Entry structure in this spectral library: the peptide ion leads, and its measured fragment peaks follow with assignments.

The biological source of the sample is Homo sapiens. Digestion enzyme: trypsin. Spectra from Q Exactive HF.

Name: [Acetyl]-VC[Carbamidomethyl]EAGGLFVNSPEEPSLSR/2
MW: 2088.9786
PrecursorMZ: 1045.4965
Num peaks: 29
101.782 96
103.079 115
117.067 108
134.734 94
136.076 124
161.688 92
165.783 99
170.721 92
175.119 108 y1
180.038 88
302.117 188 b2
340.149 171
376.573 124
431.159 412 b3
559.320 999 y5
598.227 409 b6-H2O
616.242 829 b6
688.370 123 y6
729.327 415 b7
730.321 126
810.484 121
914.462 714 y8
1001.481 517 y9
1115.527 639 y10
1214.587 537 y11
1215.607 156
1266.344 124
1361.660 648 y12
1588.777 135 y15
ID confidence: 90%